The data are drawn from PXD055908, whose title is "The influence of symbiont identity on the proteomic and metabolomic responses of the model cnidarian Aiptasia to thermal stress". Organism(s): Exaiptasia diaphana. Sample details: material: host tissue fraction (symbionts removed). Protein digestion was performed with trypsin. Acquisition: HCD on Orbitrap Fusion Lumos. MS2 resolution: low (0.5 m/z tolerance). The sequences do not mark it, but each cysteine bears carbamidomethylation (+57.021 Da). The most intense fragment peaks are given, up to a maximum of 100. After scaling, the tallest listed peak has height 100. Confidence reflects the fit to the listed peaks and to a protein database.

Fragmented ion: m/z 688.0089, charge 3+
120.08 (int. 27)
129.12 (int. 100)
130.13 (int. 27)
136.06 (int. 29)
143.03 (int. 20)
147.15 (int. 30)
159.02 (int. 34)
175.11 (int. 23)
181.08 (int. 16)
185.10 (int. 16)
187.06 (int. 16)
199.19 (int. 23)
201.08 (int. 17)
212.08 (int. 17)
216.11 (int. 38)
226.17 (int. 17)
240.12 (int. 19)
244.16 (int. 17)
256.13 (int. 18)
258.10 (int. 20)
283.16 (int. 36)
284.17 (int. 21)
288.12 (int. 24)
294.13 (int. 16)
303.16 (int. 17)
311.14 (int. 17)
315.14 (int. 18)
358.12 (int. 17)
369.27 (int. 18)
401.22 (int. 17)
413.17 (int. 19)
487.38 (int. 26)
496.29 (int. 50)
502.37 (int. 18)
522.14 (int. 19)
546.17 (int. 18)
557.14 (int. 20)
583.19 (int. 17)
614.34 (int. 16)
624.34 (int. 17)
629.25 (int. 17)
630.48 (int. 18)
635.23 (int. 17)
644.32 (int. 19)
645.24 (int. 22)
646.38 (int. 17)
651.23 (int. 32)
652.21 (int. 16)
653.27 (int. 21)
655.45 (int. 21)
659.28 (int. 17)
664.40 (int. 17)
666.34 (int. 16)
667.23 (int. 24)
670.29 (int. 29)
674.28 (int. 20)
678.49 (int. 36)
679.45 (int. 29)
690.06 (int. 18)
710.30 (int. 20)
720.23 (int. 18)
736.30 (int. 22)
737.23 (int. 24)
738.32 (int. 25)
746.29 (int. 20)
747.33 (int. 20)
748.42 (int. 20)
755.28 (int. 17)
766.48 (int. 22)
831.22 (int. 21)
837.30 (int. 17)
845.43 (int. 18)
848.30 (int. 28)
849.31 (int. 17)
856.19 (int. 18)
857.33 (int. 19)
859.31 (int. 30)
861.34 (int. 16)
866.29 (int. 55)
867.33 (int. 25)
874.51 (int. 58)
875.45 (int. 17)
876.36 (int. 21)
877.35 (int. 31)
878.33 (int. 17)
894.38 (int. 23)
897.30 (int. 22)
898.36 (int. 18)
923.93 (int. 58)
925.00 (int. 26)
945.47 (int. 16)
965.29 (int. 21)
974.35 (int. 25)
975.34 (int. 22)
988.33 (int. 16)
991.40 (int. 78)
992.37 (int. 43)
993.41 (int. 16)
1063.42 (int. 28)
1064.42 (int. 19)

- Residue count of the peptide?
  Residue count: 18.

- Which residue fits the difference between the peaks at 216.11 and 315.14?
  The gap is 99.03, which matches valine (V), residue mass 99.07.

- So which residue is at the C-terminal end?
  Lysine, written K.

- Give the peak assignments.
  y1 +K: 147.15
y2 +R: 303.16
y4 +QD: 546.17
y5 +Q: 674.28
y7 +NA: 859.31
y8 +D: 974.35
y11 2+ +SDL: 645.24
y13 2+ +LE: 766.48
y15 2+ +SE: 874.51
y16 2+ +V: 923.93
b2 +SK: 216.11
b3 +V: 315.14
b6 +SEL: 644.32
y1-H2O: 129.12
b12 2+ or y17 3+: 659.28

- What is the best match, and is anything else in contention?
  SKVSELESDLDNAQQDRK [very high, 99%]

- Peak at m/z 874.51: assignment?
  m/z 874.51 is y15 2+: the last 15 residues (SELESDLDNAQQDRK), charge 2+.